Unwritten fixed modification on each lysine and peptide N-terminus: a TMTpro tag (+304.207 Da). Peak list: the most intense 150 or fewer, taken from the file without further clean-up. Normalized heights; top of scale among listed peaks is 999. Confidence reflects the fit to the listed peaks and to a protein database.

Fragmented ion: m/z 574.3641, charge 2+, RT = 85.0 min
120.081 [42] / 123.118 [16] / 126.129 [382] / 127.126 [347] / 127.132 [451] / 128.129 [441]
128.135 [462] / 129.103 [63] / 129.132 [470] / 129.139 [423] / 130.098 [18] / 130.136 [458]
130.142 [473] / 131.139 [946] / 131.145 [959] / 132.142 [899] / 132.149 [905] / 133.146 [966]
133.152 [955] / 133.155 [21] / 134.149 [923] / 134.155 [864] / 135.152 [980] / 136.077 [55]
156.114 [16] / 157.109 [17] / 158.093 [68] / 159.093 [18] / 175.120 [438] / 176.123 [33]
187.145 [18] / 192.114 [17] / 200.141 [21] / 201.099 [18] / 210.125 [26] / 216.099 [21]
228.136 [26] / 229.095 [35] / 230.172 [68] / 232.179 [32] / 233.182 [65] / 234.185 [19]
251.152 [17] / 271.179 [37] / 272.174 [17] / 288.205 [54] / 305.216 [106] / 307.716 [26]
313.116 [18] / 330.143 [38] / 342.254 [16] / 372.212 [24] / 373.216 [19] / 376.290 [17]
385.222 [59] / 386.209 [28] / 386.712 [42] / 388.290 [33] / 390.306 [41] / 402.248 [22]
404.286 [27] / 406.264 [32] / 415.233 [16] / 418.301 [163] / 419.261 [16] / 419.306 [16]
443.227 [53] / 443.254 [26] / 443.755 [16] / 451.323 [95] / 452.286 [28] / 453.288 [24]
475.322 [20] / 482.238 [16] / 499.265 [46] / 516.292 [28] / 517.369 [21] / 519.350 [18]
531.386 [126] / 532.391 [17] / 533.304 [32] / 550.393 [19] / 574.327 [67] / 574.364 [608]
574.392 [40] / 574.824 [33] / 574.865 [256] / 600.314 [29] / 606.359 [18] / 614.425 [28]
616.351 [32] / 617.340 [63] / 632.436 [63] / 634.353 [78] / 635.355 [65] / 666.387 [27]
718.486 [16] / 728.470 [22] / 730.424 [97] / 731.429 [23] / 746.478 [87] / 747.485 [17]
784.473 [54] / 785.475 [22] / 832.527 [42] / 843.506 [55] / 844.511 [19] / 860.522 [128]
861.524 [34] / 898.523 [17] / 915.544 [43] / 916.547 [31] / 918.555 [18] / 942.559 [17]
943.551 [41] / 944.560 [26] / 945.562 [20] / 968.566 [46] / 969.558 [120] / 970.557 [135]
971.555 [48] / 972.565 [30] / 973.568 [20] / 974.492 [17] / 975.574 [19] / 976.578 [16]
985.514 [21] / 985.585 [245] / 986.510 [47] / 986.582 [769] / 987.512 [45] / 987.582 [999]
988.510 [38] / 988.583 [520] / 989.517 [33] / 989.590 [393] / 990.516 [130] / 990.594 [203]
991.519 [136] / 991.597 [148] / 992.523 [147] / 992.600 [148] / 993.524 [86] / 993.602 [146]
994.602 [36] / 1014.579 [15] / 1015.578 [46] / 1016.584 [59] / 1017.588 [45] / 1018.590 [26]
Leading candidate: LLTNNIR, probability 0.80; or LITNNLR, probability 0.20
Fragment matches for the first candidate: y1 at 175.12; y2 at 288.21; y3 at 402.25; y4 at 516.29; y5 at 617.34; y6 at 730.42; b1 at 418.30; b2 at 531.39; b3 at 632.44; b4 at 746.48; b5 at 860.52; y1-H2O at 157.11; y1-NH3 at 158.09; y2-NH3 at 271.18; y3-NH3 at 385.22; y4-NH3 at 499.27; y5-NH3 at 600.31; b3-H2O at 614.43; b4-H2O at 728.47; a1 at 390.31; a4 at 718.49; a5 at 832.53; p^2 at 574.36; internal TNN at 330.14; internal LTNN at 443.23; tag ion at 305.22; reporter ion at 126.13; reporter ion at 127.13; reporter ion at 127.13; reporter ion at 128.13; reporter ion at 128.14; reporter ion at 129.13; reporter ion at 129.14; reporter ion at 130.14; reporter ion at 130.14; reporter ion at 131.14; reporter ion at 131.15; reporter ion at 132.14; reporter ion at 132.15; reporter ion at 133.15; reporter ion at 133.15; reporter ion at 133.16; reporter ion at 134.15; reporter ion at 134.16; reporter ion at 135.15; y1 isotope at 176.12; b1 isotope at 419.31; b2 isotope at 532.39; p^2 isotope at 574.87; y6 isotope at 731.43; b4 isotope at 747.49; b5 isotope at 861.52

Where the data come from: Sample origin: Mus musculus. Conditions of this sample: run type: fraction series; material: hippocampus; fraction: 7. Protease used: trypsin. Fragment spectra were generated by HCD and measured on Orbitrap Exploris 480.